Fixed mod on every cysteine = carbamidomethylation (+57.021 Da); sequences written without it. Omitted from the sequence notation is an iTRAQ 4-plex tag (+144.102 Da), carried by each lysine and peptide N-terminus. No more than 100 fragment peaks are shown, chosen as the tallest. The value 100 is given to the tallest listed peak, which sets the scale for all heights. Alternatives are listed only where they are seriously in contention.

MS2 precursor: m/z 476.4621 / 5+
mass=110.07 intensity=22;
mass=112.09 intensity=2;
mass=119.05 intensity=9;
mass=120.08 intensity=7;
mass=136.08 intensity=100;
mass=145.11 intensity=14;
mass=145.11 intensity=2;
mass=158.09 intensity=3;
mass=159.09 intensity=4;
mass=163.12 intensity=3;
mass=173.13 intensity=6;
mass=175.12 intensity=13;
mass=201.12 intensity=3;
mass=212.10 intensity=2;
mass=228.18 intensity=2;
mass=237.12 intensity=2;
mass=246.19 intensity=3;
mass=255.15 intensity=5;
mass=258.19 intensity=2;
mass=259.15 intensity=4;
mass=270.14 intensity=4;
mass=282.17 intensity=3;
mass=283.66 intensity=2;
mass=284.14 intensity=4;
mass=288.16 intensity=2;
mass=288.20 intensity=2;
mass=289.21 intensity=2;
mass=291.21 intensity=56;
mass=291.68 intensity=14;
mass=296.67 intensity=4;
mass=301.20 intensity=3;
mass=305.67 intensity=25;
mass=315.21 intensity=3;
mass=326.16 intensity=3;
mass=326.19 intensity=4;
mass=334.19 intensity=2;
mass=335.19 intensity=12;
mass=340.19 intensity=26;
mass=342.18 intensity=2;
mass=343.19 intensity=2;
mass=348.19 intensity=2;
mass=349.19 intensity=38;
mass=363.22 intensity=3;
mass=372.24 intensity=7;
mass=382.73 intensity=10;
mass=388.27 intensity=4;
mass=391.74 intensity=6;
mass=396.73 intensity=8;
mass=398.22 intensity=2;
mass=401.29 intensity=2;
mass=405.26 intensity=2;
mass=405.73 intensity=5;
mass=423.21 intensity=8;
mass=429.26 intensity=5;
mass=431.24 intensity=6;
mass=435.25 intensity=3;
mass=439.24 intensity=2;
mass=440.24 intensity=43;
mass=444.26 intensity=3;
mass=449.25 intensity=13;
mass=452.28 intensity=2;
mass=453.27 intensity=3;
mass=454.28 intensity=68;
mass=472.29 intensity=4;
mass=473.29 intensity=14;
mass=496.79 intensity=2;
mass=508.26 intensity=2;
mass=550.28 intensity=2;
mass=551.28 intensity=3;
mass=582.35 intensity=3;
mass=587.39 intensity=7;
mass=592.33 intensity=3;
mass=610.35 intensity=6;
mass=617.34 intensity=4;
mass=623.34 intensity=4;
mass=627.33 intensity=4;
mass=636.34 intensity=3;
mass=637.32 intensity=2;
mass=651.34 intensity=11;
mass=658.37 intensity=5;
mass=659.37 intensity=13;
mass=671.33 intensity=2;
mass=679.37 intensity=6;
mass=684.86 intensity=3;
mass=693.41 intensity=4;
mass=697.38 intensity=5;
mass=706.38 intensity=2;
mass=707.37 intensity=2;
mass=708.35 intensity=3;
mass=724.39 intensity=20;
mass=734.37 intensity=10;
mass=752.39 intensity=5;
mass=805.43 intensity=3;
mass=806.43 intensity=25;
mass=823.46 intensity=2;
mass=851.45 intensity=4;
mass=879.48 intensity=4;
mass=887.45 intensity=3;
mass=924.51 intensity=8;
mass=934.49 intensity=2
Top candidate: NLTHSLSLPWRPNTYYK
Conf.: firm, 99%
Competing matches: n/a
Chemical formula: C105[13C]6H168N28[15N]2O28; Theoretical neutral mass: 2377.2786 Da; Precursor mass error: -1.9 ppm; Matched intensity: 64%; Bonds covered: 12 of 16; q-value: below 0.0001; Measured neutral mass: 2377.274 Da; Residues whose order the peaks leave open: W10-T14
Annotated peaks: Imm-H = 110.07; Imm-R-NH3 = 112.09; Imm-Y = 136.08; intact tag = 145.11; Imm-W = 159.09; int. SL-CO = 173.13; int. SL = 201.12; int. PN = 212.10; b1 = 259.15; int. SLS-H2O = 270.14; int. PW = 284.14; int. SLS = 288.16; y1 = 291.21; b4-H2O^2 = 296.67; b4^2 = 305.67; b5-H2O^2 = 340.19; int. WR = 343.19; b5^2 = 349.19; b2 = 372.24; b6-H2O^2 = 396.73; b6^2 = 405.73; b7-H2O^2 = 440.24; b7^2 = 449.25; y2 = 454.28; b3 = 473.29; b8-H2O^2 = 496.79; a4 = 582.35; b4-H2O = 592.33; b4 = 610.35; y3 = 617.34; y8-H2O^2 = 627.33; y8^2 = 636.34; int. PWRPN = 651.34; b5-H2O = 679.37; y9^2 = 684.86; b5 = 697.38; int. PWRPNT = 752.39; b7-H2O = 879.48

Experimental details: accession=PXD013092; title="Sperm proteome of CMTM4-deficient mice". This sample is of Mus musculus origin. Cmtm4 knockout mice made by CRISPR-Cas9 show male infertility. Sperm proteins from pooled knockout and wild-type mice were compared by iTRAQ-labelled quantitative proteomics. Enzyme used for proteolysis: trypsin. The instrument in this experiment was Q Exactive.